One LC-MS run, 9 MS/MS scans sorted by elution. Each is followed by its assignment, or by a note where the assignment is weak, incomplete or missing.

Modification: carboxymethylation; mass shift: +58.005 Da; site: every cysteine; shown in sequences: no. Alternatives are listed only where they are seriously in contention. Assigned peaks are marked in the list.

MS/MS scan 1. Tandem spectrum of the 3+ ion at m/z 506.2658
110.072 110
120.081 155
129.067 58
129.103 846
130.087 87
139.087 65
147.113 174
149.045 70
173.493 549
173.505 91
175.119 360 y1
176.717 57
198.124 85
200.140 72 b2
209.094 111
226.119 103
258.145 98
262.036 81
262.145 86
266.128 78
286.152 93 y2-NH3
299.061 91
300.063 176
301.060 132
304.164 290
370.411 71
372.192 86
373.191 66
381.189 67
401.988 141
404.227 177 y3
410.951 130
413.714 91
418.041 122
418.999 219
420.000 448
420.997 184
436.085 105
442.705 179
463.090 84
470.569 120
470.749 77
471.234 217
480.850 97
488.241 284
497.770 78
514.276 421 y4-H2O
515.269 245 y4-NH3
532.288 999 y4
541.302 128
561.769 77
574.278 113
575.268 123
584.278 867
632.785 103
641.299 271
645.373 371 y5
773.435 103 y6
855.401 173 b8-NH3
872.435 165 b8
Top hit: KASQQSNQIQTQR [confident, 99%]
Precursor mass error: +0.1 ppm
Bond coverage: 6 of 12

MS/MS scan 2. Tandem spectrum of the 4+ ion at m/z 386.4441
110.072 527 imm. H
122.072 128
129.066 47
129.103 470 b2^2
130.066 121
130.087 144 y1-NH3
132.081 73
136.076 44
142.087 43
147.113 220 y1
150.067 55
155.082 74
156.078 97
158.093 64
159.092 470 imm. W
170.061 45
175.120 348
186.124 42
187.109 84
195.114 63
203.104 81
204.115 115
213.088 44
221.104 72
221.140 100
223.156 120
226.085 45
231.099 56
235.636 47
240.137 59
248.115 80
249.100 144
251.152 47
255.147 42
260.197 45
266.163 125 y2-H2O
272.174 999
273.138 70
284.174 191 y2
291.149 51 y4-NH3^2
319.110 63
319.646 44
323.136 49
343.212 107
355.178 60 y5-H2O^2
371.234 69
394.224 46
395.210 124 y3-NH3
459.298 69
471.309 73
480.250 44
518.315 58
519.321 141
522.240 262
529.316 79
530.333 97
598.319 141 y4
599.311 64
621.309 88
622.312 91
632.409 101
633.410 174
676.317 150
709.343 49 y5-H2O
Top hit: KKEEEATEWQHK [probable, 90%]
Precursor mass error: -0.1 ppm
Bond coverage: 4 of 11

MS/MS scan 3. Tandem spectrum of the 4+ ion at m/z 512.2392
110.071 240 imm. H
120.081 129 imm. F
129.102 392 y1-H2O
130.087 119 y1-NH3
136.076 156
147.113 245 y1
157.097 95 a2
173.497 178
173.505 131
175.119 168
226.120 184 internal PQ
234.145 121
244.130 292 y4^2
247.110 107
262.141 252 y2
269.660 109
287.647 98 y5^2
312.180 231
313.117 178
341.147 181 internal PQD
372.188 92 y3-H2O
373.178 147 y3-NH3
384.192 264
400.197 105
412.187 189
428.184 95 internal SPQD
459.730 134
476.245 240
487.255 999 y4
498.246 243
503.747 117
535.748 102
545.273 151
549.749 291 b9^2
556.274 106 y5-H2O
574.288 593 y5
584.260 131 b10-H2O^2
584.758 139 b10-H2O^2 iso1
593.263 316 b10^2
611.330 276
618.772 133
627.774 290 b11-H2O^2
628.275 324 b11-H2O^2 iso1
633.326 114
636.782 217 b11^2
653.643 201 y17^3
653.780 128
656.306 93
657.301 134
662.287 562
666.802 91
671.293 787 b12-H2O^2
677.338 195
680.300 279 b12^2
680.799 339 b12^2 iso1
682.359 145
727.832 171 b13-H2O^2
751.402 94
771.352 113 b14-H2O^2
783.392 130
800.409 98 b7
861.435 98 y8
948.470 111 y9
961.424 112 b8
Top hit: SPRPQSFCHSSSISPQDK [confident, 99%]
Precursor mass error: +0.2 ppm
Bond coverage: 11 of 17

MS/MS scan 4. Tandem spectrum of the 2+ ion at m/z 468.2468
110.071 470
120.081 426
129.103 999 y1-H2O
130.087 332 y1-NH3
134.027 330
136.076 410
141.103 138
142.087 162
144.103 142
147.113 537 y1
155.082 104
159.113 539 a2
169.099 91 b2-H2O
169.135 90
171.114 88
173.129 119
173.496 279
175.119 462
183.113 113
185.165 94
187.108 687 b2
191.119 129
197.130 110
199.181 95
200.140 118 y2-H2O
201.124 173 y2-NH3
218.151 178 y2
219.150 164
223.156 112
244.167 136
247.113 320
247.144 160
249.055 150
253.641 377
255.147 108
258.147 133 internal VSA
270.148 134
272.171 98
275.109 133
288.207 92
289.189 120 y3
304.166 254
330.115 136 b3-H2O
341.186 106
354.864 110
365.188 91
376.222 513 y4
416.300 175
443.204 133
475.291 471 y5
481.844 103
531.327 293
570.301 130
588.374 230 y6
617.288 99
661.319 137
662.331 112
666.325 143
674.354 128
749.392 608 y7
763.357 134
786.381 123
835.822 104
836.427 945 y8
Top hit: VSCIVSAAK [confident, 99%]
Precursor mass error: -0.3 ppm
Bond coverage: 8 of 8

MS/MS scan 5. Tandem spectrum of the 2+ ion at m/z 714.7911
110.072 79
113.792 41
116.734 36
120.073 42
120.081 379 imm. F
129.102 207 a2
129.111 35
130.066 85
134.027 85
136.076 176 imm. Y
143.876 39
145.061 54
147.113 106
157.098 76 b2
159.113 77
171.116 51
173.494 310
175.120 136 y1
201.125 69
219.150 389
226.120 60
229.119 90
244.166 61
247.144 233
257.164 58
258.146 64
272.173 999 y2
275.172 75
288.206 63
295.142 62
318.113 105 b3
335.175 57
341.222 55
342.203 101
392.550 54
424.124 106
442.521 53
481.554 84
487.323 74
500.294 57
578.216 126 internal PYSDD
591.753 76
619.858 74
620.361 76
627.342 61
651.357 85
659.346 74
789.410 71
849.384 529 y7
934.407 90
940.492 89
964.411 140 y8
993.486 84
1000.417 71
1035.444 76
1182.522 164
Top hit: VGCFDPYSDDPR [confident, 99%]
Precursor mass error: +0.9 ppm
Bond coverage: 6 of 11

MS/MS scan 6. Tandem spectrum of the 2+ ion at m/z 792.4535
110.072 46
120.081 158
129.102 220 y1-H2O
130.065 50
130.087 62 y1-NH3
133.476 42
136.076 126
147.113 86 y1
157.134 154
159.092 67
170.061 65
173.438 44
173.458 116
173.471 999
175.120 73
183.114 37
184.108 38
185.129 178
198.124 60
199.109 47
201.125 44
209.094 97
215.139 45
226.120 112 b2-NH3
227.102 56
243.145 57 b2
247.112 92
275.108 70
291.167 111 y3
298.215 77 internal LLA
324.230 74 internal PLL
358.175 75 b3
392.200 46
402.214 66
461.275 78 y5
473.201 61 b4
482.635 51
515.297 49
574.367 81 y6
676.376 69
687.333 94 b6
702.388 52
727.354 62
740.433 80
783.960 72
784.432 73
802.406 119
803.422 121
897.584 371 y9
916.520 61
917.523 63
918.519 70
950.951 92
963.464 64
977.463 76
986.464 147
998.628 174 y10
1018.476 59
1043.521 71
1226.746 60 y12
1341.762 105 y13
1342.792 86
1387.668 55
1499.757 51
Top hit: NKDDLTPLLLAVSGK [confident, 99%]
Precursor mass error: -0.4 ppm
Bond coverage: 9 of 14

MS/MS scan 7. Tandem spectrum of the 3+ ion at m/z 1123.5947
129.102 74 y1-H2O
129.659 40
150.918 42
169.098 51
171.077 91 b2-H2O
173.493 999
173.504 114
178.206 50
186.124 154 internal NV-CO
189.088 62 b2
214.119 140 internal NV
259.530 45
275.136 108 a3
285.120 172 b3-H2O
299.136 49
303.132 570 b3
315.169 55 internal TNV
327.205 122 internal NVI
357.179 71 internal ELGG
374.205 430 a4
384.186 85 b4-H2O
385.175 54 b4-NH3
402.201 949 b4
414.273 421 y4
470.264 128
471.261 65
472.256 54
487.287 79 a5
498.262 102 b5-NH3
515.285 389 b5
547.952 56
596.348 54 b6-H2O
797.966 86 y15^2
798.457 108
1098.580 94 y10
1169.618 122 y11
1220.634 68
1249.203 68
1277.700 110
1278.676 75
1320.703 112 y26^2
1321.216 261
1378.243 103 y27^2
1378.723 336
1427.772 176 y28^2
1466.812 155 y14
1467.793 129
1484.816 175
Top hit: STNVIVDSGGFDELGGLLKPTVASQNQNLPVAK [probable, 90%]
Precursor mass error: -0.0 ppm
Bond coverage: 11 of 32

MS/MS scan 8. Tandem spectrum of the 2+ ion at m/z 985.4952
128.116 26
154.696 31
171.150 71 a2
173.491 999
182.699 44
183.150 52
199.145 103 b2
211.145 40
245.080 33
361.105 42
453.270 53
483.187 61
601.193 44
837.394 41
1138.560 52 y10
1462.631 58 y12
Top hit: VVVPIYCTSFLAVEEDK [possible, 60%]

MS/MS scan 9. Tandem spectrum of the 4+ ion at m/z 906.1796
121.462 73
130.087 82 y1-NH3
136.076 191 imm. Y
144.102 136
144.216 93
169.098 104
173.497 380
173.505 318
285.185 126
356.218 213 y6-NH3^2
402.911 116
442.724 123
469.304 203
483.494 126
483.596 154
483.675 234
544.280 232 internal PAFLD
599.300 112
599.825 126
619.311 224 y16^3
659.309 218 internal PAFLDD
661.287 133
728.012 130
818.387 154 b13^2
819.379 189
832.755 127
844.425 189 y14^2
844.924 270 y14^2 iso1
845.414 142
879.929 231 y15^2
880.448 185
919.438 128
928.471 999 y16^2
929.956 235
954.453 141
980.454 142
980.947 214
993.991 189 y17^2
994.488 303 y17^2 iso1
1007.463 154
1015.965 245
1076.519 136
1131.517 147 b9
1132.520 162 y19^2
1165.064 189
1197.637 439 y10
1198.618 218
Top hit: YLVHCLQSELNNYMPAFLDDPEENSLQRPK [possible, 60%]

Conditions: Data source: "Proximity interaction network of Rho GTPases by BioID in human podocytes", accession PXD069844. The specimen is from Homo sapiens. Sample conditions: material: immortalized podocytes, streptavidin pulldown; treatment: BioID bait Rac1; genotype: wild type. The digest was prepared with trypsin. The data come from Orbitrap Fusion.